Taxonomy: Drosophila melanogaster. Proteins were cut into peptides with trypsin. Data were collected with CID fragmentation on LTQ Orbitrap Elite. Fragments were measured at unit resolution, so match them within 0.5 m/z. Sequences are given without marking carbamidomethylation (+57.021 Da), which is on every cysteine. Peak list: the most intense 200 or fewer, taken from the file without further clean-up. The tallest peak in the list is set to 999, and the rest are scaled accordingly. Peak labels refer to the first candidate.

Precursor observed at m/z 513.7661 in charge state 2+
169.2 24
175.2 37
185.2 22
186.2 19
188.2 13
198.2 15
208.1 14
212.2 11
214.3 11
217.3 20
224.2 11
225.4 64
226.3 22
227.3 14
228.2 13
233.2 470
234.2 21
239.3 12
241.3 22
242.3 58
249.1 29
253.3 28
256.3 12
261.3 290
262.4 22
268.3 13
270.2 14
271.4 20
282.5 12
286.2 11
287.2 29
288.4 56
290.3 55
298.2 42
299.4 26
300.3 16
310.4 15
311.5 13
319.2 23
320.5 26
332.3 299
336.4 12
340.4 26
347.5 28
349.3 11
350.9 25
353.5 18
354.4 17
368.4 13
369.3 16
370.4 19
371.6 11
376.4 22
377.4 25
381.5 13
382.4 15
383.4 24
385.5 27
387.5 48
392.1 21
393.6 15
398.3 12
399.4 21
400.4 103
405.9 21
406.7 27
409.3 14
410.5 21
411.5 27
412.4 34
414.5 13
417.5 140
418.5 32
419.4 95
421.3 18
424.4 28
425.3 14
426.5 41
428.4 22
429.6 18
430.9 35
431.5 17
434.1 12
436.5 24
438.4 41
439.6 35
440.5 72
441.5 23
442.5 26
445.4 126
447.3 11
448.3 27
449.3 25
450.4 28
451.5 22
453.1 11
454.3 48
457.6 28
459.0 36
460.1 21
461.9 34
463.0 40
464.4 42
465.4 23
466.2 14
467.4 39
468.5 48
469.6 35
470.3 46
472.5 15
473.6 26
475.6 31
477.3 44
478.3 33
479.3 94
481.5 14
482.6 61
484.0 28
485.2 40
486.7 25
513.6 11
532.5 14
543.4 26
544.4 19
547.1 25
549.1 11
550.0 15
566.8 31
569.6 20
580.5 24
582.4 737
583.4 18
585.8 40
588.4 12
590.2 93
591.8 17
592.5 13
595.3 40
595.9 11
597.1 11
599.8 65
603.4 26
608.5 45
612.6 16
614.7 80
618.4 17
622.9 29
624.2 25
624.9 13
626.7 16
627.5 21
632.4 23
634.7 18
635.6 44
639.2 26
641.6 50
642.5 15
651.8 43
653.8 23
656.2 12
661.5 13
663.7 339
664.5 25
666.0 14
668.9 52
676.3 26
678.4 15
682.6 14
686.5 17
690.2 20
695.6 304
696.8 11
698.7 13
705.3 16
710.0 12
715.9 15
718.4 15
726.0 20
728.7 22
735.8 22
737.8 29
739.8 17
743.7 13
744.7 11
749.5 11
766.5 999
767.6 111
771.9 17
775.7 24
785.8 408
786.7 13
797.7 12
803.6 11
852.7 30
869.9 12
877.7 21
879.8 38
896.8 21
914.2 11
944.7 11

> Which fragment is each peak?
175.2 y(1)
233.2 a(2)
261.3 b(2)
290.3 y(2)
332.3 b(3)
417.5 a(4)
419.4 y(3)
445.4 b(4)
582.4 y(4)
583.4 y(4) M+1
608.5 b(5)
695.6 y(5)
696.8 y(5) M+1
766.5 y(6)
767.6 y(6) M+1

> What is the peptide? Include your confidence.
1. FLALYEDR, near certain

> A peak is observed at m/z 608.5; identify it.
The ion b(5) gives the peak at m/z 608.5; it corresponds to the first 5 residues (FLALY), charge 1+.